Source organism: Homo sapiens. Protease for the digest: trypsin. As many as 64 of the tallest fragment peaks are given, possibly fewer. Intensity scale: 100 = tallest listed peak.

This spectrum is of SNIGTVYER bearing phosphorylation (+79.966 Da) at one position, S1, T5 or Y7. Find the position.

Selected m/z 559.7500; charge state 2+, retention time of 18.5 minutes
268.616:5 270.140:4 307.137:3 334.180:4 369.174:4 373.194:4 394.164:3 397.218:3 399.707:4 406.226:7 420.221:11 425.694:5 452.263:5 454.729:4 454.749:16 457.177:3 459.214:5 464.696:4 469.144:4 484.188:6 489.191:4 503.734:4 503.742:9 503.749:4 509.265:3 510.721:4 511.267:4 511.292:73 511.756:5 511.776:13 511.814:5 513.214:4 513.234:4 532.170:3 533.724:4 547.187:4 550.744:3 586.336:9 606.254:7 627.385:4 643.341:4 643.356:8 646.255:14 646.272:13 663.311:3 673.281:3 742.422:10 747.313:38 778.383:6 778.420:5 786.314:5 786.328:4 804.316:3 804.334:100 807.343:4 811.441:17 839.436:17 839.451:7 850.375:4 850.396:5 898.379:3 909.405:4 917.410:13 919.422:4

Checked against y3 at 547.187 and y4 at 646.255: Y7 fits, no fit for T5. What is seen for y4 at 646.255, y5 at 747.313 and y6 at 804.334 fits Y7 and does not fit S1. The modification resides on Y7; written in full, SNIGTVY[Phospho]ER.

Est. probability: 0.99
Ions assigned: 459.214: y7^2, 547.187: y3, 550.744: prec-18^2, 646.255: y4, 747.313: y5, 786.314: y6-18, 804.334: y6, 917.410: y7